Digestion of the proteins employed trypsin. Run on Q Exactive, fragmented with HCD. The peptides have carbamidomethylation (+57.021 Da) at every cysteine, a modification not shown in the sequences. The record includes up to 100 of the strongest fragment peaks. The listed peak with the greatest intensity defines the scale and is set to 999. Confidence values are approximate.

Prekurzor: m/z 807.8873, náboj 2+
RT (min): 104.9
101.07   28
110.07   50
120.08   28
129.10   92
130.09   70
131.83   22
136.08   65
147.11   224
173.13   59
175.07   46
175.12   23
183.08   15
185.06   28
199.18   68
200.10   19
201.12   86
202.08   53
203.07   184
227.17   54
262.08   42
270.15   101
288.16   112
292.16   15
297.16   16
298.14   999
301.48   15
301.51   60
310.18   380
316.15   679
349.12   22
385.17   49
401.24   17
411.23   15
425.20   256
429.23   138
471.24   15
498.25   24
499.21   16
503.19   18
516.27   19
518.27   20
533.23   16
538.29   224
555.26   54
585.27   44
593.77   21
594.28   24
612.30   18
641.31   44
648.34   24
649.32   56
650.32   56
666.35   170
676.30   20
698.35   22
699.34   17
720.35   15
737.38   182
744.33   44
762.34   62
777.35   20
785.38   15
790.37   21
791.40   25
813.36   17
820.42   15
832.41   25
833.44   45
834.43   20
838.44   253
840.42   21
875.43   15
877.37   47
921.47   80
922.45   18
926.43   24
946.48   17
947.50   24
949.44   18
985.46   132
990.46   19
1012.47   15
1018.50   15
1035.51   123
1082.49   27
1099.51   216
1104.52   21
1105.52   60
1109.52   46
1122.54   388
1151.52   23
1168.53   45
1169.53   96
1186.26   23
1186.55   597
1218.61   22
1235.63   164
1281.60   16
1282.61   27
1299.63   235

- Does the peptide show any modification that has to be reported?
  Yes, the peptide carries oxidation on M7.

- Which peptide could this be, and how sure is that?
  1) DSILSNM[Oxidation]TAQLDYK (confidence 0.99)

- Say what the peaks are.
  147.11: y(1) +K, 310.18: y(2) +Y, 425.20: y(3) +D, 538.29: y(4) +L, 666.35: y(5) +Q, 737.38: y(6) +A, 838.44: y(7) +T, 985.46: y(8) +M[Oxidation], 1099.51: y(9) +N, 1186.55: y(10) +S, 593.77: y(10)^2, 1299.63: y(11) +L, 650.32: y(11)^2, 203.07: b(2) +DS, 316.15: b(3) +I, 429.23: b(4) +L, 516.27: b(5) +S, 777.35: b(7) +NM[Oxidation], 949.44: b(9) +TA, 129.10: y(1)-H2O, 130.09: y(1)-NH3, 292.16: y(2)-H2O, 648.34: y(5)-H2O, 649.32: y(5)-NH3, 820.42: y(7)-H2O, 921.47: y(8)-CH4SO, 1035.51: y(9)-CH4SO, 1082.49: y(9)-NH3, 1122.54: y(10)-CH4SO, 1168.53: y(10)-H2O, 1169.53: y(10)-NH3, 1235.63: y(11)-CH4SO, 1281.60: y(11)-H2O, 1282.61: y(11)-NH3, 641.31: y(11)-H2O^2, 698.35: y(12)-NH3^2, 185.06: b(2)-H2O, 298.14: b(3)-H2O, 411.23: b(4)-H2O, 498.25: b(5)-H2O, 612.30: b(6)-H2O, 175.07: a(2), 288.16: a(3), 401.24: a(4), 173.13: int SI-CO, 199.18: int IL-CO, 200.10: int AQ, 201.12: int SI, 202.08: int SN, 227.17: int IL, 262.08: int NM[Oxidation], 349.12: int SNM[Oxidation], 101.07: imm(Q), 136.08: imm(Y), 594.28: y(10)^2 isotope

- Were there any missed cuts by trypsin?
  Count: 0.